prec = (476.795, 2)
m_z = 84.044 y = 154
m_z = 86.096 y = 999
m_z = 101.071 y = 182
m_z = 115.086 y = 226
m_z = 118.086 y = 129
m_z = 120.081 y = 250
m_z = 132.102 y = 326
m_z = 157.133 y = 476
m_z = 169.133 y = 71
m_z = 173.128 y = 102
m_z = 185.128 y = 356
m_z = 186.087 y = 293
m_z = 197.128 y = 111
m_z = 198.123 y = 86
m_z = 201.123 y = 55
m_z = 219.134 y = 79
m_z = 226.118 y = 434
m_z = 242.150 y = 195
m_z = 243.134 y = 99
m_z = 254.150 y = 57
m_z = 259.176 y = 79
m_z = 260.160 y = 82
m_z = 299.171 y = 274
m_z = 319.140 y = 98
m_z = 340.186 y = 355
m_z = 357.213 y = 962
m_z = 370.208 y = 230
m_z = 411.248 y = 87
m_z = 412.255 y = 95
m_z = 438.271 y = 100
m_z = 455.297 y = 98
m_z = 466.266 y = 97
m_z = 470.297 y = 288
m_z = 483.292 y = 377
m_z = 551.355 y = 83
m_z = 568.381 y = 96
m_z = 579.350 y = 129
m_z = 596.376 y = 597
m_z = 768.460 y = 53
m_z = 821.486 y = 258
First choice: ALGQILPQL
Confidence: near certain
PTMs: none | Bonds covered: 7 of 8 | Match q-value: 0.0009 | Protein: Phosphatidate phosphatase LPIN2 (LPIN2, Q92539) | Residues: 699-707 | Species: Homo sapiens | Observed mass: 951.575 Da | Stretches of unproven order: A1-L2
Peaks accounted for: 84.044 (immonium Q-NH3), 86.096 (immonium L/I), 101.071 (immonium Q), 132.102 (y(1)), 157.133 (a(2)), 185.128 (b(2)), 186.087 (GQ internal), 198.123 (PQ-CO internal), 226.118 (PQ internal), 242.150 (b(3)), 243.134 (y(2)-NH3), 260.160 (y(2)), 299.171 (LGQ internal), 340.186 (y(3)-NH3), 357.213 (y(3)), 370.208 (b(4)), 412.255 (LGQI internal), 455.297 (a(5)), 466.266 (b(5)-NH3), 470.297 (y(4)), 483.292 (b(5)), 568.381 (a(6)), 579.350 (b(6)-NH3), 596.376 (b(6)), 768.460 (y(7)), 821.486 (b(8))

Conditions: Organism of origin: Homo sapiens. Experimental condition: run type: fraction series; strain: SK-N-MC expressing HLA-A*02:01; material: cells; health: Ewing sarcoma; treatment: interferon gamma; dose: 100 IU/mL; time: 24 h; extract: HLA class I peptides (bb7.2 immunoprecipitation); fraction: 9. No enzymatic digestion preceded the measurement of these peptides. The mass spectrometer used was Orbitrap Fusion, with HCD as the fragmentation method.